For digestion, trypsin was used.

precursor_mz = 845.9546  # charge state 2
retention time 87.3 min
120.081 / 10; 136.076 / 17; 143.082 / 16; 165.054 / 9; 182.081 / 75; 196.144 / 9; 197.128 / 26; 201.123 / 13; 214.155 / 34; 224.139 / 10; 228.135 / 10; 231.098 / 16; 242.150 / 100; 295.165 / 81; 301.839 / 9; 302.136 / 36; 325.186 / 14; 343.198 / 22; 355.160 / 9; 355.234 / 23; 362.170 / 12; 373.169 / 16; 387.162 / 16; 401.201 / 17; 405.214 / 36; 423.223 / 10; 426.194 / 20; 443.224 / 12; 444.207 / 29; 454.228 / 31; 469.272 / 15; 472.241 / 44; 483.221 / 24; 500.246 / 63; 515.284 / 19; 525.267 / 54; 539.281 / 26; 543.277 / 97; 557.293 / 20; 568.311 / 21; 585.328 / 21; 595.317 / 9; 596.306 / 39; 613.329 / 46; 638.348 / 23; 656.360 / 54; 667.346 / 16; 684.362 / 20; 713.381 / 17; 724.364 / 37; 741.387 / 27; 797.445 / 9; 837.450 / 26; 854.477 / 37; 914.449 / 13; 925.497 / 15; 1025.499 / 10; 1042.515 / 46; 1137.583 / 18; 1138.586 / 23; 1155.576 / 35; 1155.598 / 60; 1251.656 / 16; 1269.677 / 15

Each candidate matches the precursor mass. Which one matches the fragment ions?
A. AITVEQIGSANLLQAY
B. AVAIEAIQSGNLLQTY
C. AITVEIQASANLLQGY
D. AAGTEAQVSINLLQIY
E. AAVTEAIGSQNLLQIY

Answer: E
The counts of b and y ions that match are 1 for A, 3 for B, 1 for C, 6 for D and 12 for E.

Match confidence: firm, 99%
Ions assigned:
imm Y 136.08
b(2) 143.08
y(1) 182.08
int VT 201.12
a(3) 214.16
b(3)-H2O 224.14
int NL 228.14
int TE 231.10
b(3) 242.15
y(2) 295.17
int TEA 302.14
b(4)-H2O 325.19
b(4) 343.20
int LLQ 355.23
int GSQN 387.16
int AVTE 401.20
y(3)-H2O 405.21
y(3) 423.22
int SQNL 443.22
b(5)-H2O 454.23
b(5) 472.24
a(6) 515.28
b(6)-H2O 525.27
b(6) 543.28
b(7)-H2O 638.35
b(7) 656.36
b(8) 713.38
b(11) 1042.52
b(12)-H2O 1137.58
b(12)-H2O isotope 1138.59
b(12) 1155.60
b(13)-NH3 1251.66